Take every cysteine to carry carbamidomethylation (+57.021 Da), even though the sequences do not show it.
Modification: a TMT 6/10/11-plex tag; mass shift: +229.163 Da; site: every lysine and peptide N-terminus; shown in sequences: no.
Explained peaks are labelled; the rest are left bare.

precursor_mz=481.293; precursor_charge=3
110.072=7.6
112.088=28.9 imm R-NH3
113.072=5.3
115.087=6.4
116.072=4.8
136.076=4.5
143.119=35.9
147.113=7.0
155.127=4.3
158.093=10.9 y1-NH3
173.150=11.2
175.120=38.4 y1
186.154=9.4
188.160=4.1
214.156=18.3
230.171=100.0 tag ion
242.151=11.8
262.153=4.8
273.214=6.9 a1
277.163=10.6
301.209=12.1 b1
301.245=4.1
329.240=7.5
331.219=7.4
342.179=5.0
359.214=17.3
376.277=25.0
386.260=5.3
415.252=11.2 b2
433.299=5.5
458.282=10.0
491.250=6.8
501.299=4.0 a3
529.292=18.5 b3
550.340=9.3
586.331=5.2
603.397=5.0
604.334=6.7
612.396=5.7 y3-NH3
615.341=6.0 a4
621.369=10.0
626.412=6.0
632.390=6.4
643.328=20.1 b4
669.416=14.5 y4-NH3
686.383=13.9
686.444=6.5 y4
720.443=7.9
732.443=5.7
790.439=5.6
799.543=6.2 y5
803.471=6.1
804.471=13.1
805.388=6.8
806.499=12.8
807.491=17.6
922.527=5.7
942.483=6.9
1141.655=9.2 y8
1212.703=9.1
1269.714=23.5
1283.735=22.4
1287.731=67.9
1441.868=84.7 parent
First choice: ANNNIGPKR (confidence 0.99)
Modifications: only the fixed ones
Calculated mass: 1440.8567 Da
Share of listed intensity explained: 43%
Cleavages seen: 6 of 8
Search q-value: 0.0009

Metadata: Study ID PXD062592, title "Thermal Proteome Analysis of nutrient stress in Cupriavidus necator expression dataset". The sample under study is from Cupriavidus necator H16. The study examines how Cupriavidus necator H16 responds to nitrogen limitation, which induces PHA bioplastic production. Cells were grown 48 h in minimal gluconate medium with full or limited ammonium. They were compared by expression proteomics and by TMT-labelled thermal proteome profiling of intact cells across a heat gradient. Conditions of this sample: strain: H16; material: cells. Digested with trypsin. These spectra were measured on Q Exactive. Note that fragments of known charge are reported as if singly charged.